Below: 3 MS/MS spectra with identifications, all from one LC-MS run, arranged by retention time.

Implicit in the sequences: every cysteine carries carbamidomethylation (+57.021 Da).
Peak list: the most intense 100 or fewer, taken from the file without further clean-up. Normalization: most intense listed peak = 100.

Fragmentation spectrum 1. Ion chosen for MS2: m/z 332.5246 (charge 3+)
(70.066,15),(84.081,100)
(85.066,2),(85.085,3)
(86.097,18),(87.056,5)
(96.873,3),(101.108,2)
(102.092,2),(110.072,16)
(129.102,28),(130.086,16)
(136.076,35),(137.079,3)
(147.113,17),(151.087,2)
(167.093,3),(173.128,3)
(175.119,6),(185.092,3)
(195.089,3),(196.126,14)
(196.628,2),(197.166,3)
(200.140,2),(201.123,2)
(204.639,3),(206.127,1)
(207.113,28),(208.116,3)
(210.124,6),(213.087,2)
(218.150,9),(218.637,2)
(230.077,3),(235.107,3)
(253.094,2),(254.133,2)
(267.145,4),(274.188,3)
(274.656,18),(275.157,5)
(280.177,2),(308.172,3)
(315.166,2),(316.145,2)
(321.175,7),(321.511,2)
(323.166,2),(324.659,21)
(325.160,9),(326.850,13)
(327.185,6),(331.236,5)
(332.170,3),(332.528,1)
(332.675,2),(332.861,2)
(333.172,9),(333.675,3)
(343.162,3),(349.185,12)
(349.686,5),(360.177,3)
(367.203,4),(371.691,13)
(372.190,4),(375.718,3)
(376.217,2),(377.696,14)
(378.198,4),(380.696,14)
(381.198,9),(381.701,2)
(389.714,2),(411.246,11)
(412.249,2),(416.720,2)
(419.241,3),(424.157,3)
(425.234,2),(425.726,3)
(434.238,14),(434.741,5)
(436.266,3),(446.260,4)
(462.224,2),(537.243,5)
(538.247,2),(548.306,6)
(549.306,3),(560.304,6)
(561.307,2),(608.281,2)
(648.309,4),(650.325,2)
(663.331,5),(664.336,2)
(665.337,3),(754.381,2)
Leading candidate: KLGHNDLAK
Posterior probability: 90%
Ions assigned:
K-NH3 immonium: 84.081
K-NH3 immonium iso1: 85.085
L/I immonium: 86.097
N immonium: 87.056
a1: 101.108
H immonium: 110.072
y1-H2O: 129.102
y1-NH3: 130.086
y1: 147.113
y2-H2O: 200.140
y2-NH3: 201.123
b4-NH3 2+: 210.124
y2: 218.150
b4 2+: 218.637
b5-NH3 2+: 267.145
int. LGH: 308.172
b6-NH3 2+: 324.659
b6-NH3 2+ iso1: 325.160
precursor-NH3 3+: 326.850
precursor-NH3 3+ iso1: 327.185
precursor 3+: 332.528
precursor 3+ iso1: 332.861
int. NDL: 343.162
y6 2+: 349.185
y6 2+ iso1: 349.686
y7 2+: 377.696
y7 2+ iso1: 378.198
b7 2+: 389.714
b8-NH3 2+: 416.720
b4-NH3: 419.241
int. GHND: 424.157
b8 2+: 425.234
y8-NH3 2+: 425.726
y8 2+: 434.238
y8 2+ iso1: 434.741
b4: 436.266
y4: 446.260
y5: 560.304
y5 iso1: 561.307
b6-NH3: 648.309
b6: 665.337
y7: 754.381

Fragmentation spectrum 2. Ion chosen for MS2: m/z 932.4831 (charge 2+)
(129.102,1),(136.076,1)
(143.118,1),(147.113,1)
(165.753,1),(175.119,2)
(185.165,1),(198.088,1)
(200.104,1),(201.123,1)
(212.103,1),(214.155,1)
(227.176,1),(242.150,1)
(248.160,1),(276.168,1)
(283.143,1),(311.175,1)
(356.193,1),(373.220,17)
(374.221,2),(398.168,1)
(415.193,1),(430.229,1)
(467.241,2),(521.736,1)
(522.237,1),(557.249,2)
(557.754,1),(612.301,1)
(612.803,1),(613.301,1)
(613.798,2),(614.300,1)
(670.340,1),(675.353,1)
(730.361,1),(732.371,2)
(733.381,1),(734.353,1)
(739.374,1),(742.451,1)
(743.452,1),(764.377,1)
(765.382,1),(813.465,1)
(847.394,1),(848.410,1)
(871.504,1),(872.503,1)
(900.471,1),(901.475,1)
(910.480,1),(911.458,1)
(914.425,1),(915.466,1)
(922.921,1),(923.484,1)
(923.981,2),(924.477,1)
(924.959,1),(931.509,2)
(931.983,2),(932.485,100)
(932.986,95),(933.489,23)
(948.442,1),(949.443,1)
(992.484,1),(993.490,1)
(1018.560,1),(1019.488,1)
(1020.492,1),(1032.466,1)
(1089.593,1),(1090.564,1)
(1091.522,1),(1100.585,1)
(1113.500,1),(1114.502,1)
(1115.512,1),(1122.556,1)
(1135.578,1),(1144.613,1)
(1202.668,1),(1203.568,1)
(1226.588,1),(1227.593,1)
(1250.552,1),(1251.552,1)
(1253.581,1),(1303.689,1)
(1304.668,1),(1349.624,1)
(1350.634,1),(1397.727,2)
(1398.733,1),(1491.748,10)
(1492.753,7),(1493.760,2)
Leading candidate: YFRPAEVETLLGDPTR
Posterior probability: 90%
Ions assigned:
Y immonium: 136.076
y1: 175.119
int. LL: 227.176
y2: 276.168
a2: 283.143
y3-NH3: 356.193
y3: 373.220
y3 iso1: 374.221
b3: 467.241
b6: 764.377
b6 iso1: 765.382
precursor-H2O 2+: 923.484
precursor-H2O 2+ iso1: 923.981
precursor-H2O 2+ iso2: 924.477
precursor 2+: 932.485
precursor 2+ iso1: 932.986
precursor 2+ iso2: 933.489
b8: 992.484
b8 iso1: 993.490
y13: 1397.727
y13 iso1: 1398.733
b13: 1491.748
b13 iso1: 1492.753
b13 iso2: 1493.760

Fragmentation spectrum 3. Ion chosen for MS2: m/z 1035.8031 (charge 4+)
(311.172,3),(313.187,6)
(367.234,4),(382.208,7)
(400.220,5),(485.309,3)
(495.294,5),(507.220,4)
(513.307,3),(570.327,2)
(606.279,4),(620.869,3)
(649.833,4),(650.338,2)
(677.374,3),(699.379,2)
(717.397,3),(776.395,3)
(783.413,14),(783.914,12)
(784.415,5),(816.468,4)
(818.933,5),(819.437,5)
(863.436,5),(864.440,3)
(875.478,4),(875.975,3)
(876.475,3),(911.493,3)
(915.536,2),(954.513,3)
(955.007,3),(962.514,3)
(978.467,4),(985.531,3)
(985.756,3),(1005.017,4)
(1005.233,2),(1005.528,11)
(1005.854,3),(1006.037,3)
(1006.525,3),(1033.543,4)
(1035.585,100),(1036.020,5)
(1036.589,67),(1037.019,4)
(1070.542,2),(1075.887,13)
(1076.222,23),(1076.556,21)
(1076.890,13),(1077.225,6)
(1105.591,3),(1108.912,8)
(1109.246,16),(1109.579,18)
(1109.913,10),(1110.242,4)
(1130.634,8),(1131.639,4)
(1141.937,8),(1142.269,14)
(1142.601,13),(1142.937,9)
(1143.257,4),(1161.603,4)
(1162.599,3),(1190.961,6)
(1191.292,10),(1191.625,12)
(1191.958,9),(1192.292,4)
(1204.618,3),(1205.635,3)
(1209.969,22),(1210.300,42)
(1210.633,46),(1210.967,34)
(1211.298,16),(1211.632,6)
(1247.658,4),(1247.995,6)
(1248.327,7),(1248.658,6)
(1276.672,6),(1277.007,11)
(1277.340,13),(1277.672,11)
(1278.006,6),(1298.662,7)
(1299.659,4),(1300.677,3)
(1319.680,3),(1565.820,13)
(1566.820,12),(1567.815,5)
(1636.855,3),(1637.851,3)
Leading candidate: ALQSLGFVVPDGERFDTVTVTSALAPAVHQAVGEAGFNLR
Posterior probability: 90%
Ions assigned:
b3: 313.187
b4-H2O: 382.208
b4: 400.220
a5: 485.309
b5-H2O: 495.294
b5: 513.307
b6: 570.327
y12 2+: 649.833
y12 2+ iso1: 650.338
y6: 677.374
y13 2+: 699.379
b7: 717.397
y15 2+: 783.413
y15 2+ iso1: 783.914
y15 2+ iso2: 784.415
b8: 816.468
y16 2+: 818.933
y16 2+ iso1: 819.437
y8: 863.436
y8 iso1: 864.440
y17 2+: 875.478
y17 2+ iso1: 875.975
y17 2+ iso2: 876.475
b9: 915.536
y19 2+: 954.513
y19 2+ iso1: 955.007
y9: 962.514
y20 2+: 1005.017
y10: 1033.543
y31 3+: 1075.887
y31 3+ iso1: 1076.222
y31 3+ iso2: 1076.556
y31 3+ iso3: 1076.890
y32 3+: 1108.912
y32 3+ iso1: 1109.246
y32 3+ iso2: 1109.579
y32 3+ iso3: 1109.913
y33 3+: 1141.937
y33 3+ iso1: 1142.269
y33 3+ iso2: 1142.601
y33 3+ iso3: 1142.937
y11: 1161.603
y11 iso1: 1162.599
y34 3+: 1190.961
y34 3+ iso1: 1191.292
y34 3+ iso2: 1191.625
y34 3+ iso3: 1191.958
y35 3+: 1209.969
y35 3+ iso1: 1210.300
y35 3+ iso2: 1210.633
y35 3+ iso3: 1210.967
y36 3+: 1247.658
y36 3+ iso1: 1247.995
y36 3+ iso2: 1248.327
y36 3+ iso3: 1248.658
y37 3+: 1276.672
y37 3+ iso1: 1277.007
y37 3+ iso2: 1277.340
y37 3+ iso3: 1277.672
y12: 1298.662
y12 iso1: 1299.659
y15: 1565.820
y15 iso1: 1566.820
y15 iso2: 1567.815
y16: 1636.855
y16 iso1: 1637.851

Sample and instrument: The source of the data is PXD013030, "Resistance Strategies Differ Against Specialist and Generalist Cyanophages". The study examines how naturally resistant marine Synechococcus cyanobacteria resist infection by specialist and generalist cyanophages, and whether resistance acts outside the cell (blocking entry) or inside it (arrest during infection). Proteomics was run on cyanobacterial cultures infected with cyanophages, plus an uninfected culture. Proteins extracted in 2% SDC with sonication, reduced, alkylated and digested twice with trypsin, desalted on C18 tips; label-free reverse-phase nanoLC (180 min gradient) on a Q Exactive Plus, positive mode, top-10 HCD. Sample conditions: organism: Synechococcus; treatment: cyanophage infection. Proteins were subjected to digestion with trypsin. Peptide fragmentation: HCD.